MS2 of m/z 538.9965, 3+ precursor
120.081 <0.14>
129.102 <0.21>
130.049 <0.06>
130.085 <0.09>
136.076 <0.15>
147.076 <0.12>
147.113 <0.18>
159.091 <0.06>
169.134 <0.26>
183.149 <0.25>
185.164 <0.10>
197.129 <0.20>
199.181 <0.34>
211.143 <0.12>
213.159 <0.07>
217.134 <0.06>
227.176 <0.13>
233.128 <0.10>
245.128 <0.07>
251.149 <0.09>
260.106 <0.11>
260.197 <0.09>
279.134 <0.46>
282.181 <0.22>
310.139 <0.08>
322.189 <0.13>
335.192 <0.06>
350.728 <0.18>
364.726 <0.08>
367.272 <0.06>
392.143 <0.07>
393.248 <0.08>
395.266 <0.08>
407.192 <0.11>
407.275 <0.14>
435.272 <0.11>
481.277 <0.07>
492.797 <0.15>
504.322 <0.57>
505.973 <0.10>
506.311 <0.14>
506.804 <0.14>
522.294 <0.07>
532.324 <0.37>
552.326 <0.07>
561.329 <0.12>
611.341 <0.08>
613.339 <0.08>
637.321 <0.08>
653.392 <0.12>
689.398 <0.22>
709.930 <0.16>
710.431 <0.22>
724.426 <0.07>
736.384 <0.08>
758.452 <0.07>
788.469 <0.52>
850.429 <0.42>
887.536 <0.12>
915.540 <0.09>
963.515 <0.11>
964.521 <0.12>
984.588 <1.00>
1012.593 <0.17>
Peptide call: VPLALHPVVGQPFLK 0.99
Formula: C79H127N19O17; Calculated mass: 1613.9657 Da; Precursor mass error: +1.2 ppm; Explained intensity: 61%; Bonds covered: 11 of 14; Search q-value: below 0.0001; Organism: Homo sapiens; Measured neutral mass: 1613.968 Da; Order not shown by the fragments: A4-L5, G10-Q11, P12-F13
Fragment assignments: 120.081 -> imm F; 129.102 -> y1-H2O; 130.085 -> y1-NH3; 147.113 -> y1; 169.134 -> a2; 183.149 -> PL-CO internal; 197.129 -> b2; 211.143 -> PL internal; 217.134 -> PF-CO internal; 245.128 -> PF internal; 251.149 -> LH internal; 260.197 -> y2; 282.181 -> PLA internal; 322.189 -> ALH internal; 364.726 -> b7(2+); 395.266 -> PLAL internal; 435.272 -> LALH internal; 481.277 -> PVVGQ internal; 492.797 -> y9(2+); 504.322 -> y4; 505.973 -> y14(3+); 506.311 -> y14(3+) 13C; 532.324 -> PLALH internal; 561.329 -> y10(2+); 653.392 -> y12(2+); 689.398 -> y6; 709.930 -> y13(2+); 710.431 -> b7-H2O; 758.452 -> y14(2+); 788.469 -> y7; 887.536 -> y8; 984.588 -> y9

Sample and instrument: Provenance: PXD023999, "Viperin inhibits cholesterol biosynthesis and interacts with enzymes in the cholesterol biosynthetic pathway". The sample was taken from Homo sapiens. Sample details: strain: HEK293T; material: cells; genotype: 3x-FLAG-viperin overexpression; treatment: anti-FLAG pull-down; extract: anti-FLAG immunoprecipitation. Protein cleavage by trypsin. Instrument: Orbitrap Fusion; fragmentation: HCD.